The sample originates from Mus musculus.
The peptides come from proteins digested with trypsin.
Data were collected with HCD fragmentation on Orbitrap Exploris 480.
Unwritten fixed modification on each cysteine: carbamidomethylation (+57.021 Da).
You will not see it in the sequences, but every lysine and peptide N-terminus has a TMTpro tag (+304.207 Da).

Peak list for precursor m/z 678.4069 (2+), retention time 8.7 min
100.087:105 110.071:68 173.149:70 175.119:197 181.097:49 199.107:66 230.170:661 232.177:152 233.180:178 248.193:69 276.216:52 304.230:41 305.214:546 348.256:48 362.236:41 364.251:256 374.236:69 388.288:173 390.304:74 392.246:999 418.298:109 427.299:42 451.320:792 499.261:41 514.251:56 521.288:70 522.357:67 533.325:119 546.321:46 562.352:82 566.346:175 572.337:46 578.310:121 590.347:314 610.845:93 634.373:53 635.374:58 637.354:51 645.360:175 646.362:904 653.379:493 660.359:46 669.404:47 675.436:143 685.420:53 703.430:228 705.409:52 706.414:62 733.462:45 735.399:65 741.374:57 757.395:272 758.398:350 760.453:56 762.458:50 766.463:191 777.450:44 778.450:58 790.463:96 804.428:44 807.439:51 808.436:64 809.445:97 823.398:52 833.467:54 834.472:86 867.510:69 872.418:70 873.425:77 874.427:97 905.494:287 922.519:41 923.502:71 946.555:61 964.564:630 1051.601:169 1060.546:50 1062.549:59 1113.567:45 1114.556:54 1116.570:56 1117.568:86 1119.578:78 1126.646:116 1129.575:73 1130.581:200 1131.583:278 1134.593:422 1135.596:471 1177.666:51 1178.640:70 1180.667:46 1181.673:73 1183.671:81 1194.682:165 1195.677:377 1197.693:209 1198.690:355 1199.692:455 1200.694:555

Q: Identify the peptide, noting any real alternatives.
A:
1. SPTISDK (prob. 99%)

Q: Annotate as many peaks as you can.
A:
* 305.214 = intact tag
* 364.251 = a1
* 392.246 = b1
* 451.320 = y1
* 514.251 = int. PTISD
* 562.352 = a3
* 566.346 = y2
* 572.337 = b3-H2O
* 590.347 = b3
* 635.374 = y3-H2O
* 653.379 = y3
* 669.404 = parent-H2O(2+)
* 675.436 = a4
* 685.420 = b4-H2O
* 703.430 = b4
* 766.463 = y4
* 790.463 = b5
* 867.510 = y5
* 905.494 = b6
* 946.555 = y6-H2O
* 964.564 = y6

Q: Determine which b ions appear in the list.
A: b1, b3, b4, b5 and b6.